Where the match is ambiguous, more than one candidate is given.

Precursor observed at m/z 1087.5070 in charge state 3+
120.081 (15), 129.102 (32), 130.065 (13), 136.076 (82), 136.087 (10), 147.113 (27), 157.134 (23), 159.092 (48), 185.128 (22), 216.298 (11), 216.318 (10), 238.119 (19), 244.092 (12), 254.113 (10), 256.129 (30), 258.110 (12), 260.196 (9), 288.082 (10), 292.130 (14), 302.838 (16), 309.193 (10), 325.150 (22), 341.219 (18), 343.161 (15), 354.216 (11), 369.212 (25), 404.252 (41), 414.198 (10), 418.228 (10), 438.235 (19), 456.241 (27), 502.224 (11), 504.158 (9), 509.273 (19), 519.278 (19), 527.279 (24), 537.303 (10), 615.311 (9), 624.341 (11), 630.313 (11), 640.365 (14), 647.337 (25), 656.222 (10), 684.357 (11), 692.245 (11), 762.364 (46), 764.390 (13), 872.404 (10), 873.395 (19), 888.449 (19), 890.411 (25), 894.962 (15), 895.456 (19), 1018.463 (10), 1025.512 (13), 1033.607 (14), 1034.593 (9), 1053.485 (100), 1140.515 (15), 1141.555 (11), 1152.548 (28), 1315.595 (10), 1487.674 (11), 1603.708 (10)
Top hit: AISPSAISVEWISTSEDGDYVYQDQDGSLK
Posterior probability: 99%
Monoisotopic mass: 3259.5045 Da
Mass error: -1.6 ppm
Matched intensity: 68%
Backbone bonds with an ion: 16 of 29
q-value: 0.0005
Observed mass: 3259.499 Da
Matched peaks: [(129.102, "y1-H2O"), (136.076, "imm(Y)"), (147.113, "y1"), (157.134, "a2"), (159.092, "imm(W)"), (185.128, "b2"), (238.119, "int. PSA-H2O"), (244.092, "int. QD"), (256.129, "int. PSA"), (260.196, "y2"), (288.082, "int. DGD"), (292.130, "int. YQ"), (341.219, "a4"), (343.161, "int. SPSA"), (369.212, "b4"), (404.252, "y4"), (438.235, "b5-H2O"), (456.241, "b5"), (509.273, "b6-H2O"), (519.278, "y5"), (527.279, "b6"), (630.313, "y6-NH3"), (640.365, "b7"), (647.337, "y6"), (762.364, "y7"), (872.404, "y8-H2O"), (873.395, "y8-NH3"), (890.411, "y8"), (1053.485, "y9"), (1152.548, "y10"), (1315.595, "y11"), (1487.674, "y13")]

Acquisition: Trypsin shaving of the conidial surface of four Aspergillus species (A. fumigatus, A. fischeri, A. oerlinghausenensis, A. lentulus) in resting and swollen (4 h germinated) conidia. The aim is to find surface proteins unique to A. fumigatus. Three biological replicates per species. Conditions of this sample: material: conidial surface peptides (trypsin shaving); medium: potato dextrose agar. The digestion used trypsin. The mass spectrometer was Q Exactive HF.